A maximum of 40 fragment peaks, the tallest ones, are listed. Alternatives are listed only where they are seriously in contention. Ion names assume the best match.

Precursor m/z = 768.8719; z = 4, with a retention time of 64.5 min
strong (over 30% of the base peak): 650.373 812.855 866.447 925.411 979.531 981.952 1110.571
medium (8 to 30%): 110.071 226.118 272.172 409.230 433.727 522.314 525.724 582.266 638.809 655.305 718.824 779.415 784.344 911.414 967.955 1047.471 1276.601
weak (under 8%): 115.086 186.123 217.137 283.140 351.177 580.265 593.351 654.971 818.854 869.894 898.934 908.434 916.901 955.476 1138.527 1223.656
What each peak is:
272.172: y2 +PR
409.230: y3 +H
522.314: y4 +L
593.351: y5 +A
650.373: y6 +G
779.415: y7 +E
866.447: y8 +S
433.727: y8++
979.531: y9 +I
1110.571: y10 +M
1223.656: y11 +I
898.934: y16++
955.476: y17++ +L
351.177: b3 +NVH
525.724: b9++
582.266: b10++ +L
1276.601: b11 +L
638.809: b11++
718.824: b12++ +C(+57.02)
784.344: b13++ +M
812.855: b14++ +G
925.411: b16++ +PQ
981.952: b17++ +I
654.971: b17+++
1047.471: b18++ +M
916.901: b16-NH3++
1138.527: b20-H2O++
186.123: a2
226.118: int(PQ)
283.140: int(GPQ)
110.071: immonium H
655.305: b17+++ 13C
Top hit: NVHNETSMHLLC(+57.02)MGPQIMISEGALHPR (0.99)
Precursor mass error: +0.8 ppm
Intensity explained: 92%
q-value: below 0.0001
Protein match: Ankyrin repeat and IBR domain-containing protein 1 (ANKIB1, Q9P2G1)
Position in protein: 76-102
Organism: Homo sapiens

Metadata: Sample organism: Homo sapiens. Conditions of this sample: strain: U2OS; material: cells; genotype: overexpression of TMEM55B-GFP; extract: GFP immunoprecipitation, gel bands. The digesting enzyme was trypsin. Acquisition: HCD on Orbitrap Fusion Lumos.